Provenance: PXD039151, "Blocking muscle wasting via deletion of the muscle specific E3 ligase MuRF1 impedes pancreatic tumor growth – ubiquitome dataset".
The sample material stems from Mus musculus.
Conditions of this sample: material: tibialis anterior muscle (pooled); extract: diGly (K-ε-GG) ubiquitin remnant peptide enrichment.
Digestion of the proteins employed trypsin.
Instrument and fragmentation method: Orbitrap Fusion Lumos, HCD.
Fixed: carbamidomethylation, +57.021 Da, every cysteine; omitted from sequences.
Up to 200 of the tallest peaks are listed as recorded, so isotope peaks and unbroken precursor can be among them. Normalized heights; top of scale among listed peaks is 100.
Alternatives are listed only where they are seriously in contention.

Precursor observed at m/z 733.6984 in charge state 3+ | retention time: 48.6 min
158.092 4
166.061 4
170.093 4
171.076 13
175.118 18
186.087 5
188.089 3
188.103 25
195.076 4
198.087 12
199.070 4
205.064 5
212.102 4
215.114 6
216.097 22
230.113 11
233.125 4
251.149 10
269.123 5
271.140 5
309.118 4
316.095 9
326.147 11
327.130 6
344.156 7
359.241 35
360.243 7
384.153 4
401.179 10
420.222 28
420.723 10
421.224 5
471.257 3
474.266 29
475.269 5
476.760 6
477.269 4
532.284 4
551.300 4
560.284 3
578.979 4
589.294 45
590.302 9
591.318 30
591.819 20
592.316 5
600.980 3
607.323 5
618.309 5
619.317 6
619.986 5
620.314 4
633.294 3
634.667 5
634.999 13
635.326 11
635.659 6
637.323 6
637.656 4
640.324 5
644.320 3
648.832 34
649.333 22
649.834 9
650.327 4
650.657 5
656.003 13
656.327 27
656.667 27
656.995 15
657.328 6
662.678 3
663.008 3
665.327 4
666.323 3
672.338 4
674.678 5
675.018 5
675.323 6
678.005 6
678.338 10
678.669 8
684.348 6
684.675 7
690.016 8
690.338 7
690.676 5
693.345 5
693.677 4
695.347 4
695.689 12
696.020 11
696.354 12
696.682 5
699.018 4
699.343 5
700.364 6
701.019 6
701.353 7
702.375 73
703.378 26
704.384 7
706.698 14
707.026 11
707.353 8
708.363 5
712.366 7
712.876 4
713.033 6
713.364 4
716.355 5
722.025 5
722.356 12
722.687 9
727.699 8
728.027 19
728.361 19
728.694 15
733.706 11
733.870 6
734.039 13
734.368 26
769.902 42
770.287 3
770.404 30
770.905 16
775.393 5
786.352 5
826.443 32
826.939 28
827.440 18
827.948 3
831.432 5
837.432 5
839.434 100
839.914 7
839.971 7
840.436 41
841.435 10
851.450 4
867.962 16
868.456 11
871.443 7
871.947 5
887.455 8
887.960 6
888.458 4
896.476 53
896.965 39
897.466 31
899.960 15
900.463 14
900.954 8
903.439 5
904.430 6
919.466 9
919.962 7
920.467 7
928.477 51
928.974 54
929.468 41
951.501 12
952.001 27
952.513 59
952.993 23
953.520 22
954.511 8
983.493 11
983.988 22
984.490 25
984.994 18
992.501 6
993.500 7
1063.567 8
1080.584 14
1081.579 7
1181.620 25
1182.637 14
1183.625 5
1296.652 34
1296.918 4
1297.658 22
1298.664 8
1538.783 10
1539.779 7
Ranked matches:
1) NTQGM(+15.99)LK(+114.04)DTQLHLDDALR (high, 99%)
Mods: oxidation on M5 and a diglycine remnant of ubiquitin on K7
Formula: C90H151N29O33S
Monoisotopic mass: 2198.0750 Da
Precursor mass error: -0.7 ppm
Share of listed intensity explained: 67%
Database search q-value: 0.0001
Protein: Myosin-4 (Myh4, Q5SX39)
Protein positions: 1649-1666
Organism: Mus musculus
Neutral mass: 2198.073 Da
Residues whose order the peaks leave open: A16-L17
Assigned peaks: [(839.434, "y7"), (702.375, "y6"), (952.513, "y8"), (928.974, "y15(2+) 13C"), (896.476, "y15-64(2+)"), (928.477, "y15(2+)"), (589.294, "y5"), (769.902, "y12(2+)"), (840.436, "y7 13C"), (929.468, "y15(2+) 13C2"), (359.241, "y3"), (648.832, "y11(2+)"), (1296.652, "y11"), (826.443, "y13(2+)"), (770.404, "y12(2+) 13C"), (591.318, "y10(2+)"), (474.266, "y4"), (420.222, "y7(2+)"), (826.939, "y13(2+) 13C"), (703.378, "y6 13C"), (188.103, "a2"), (984.490, "y16-17(2+) 13C"), (1181.620, "y10"), (953.520, "y8 13C"), (649.333, "y11(2+) 13C"), (1297.658, "y11 13C"), (216.097, "b2"), (983.988, "y16-17(2+)"), (591.819, "y10(2+) 13C"), (728.361, "prec-17(3+) 13C"), (728.027, "prec-17(3+)"), (175.118, "y1"), (827.440, "y13(2+) 13C2"), (984.994, "y16-17(2+) 13C2"), (770.905, "y12(2+) 13C2"), (867.962, "y14-64(2+)"), (728.694, "prec-17(3+) 13C2"), (899.960, "y14(2+)"), (1080.584, "y9"), (900.463, "y14(2+) 13C"), (696.354, "y17(3+) 13C2"), (198.087, "b2-18"), (695.689, "y17(3+)"), (696.020, "y17(3+) 13C"), (868.456, "y14-64(2+) 13C"), (983.493, "y16-18(2+)"), (326.147, "b3-18"), (230.113, "internal TQ"), (1538.783, "y12"), (420.723, "y7(2+) 13C"), (401.179, "b4"), (251.149, "internal LH"), (841.435, "y7 13C2"), (590.302, "y5 13C"), (649.834, "y11(2+) 13C2"), (919.466, "y15-18(2+)"), (1063.567, "y9-17"), (727.699, "prec-18(3+)"), (1298.664, "y11 13C2"), (360.243, "y3 13C"), (344.156, "b3"), (920.467, "y15-18(2+) 13C2"), (704.384, "y6 13C2"), (919.962, "y15-18(2+) 13C"), (712.366, "prec-64(3+)"), (1081.579, "y9 13C"), (1539.779, "y12 13C"), (476.760, "y8(2+)"), (619.317, "y15(3+)"), (992.501, "y16(2+)"), (327.130, "b3-17"), (475.269, "y4 13C"), (903.439, "b7"), (186.087, "internal QG"), (592.316, "y10(2+) 13C2"), (205.064, "internal GM(+15.99)"), (421.224, "y7(2+) 13C2"), (640.324, "y11-17(2+)"), (212.102, "internal TQ-18"), (384.153, "b4-17"), (532.284, "y9-17(2+)"), (199.070, "b2-17"), (158.092, "y1-17"), (471.257, "internal LK(+114.04)D"), (560.284, "internal GM(+15.99)LK(+114.04)"), (827.948, "y13(2+) 13C3")]